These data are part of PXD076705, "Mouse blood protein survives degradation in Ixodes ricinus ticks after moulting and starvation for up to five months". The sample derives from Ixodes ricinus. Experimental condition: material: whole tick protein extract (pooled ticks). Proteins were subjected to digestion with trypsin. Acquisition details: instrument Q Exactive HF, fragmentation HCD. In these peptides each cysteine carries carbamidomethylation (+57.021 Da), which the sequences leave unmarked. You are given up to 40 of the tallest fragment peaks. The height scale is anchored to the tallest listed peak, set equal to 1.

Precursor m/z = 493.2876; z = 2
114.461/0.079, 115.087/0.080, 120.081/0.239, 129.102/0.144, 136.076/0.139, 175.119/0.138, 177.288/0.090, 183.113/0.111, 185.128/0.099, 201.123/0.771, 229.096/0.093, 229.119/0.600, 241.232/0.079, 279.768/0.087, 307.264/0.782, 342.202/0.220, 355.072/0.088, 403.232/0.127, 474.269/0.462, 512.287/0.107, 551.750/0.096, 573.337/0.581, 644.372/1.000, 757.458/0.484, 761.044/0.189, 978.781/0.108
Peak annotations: 175.119 (y1+), 403.232 (y3+), 474.269 (y4+), 573.337 (y5+), 644.372 (y6+), 757.458 (y7+), 229.119 (b2+), 342.202 (b3+), 201.123 (a2+), 185.128 (LA internal)
Potential peptides:
#1 DLLAVAVER 99%
PTMs: none; Elemental formula: C43H76N12O14; Calculated mass: 984.5604 Da; Share of listed intensity explained: 64%; Bond coverage: 6 of 8; Order not fixed by the main ion series: D1-L2, V7-E8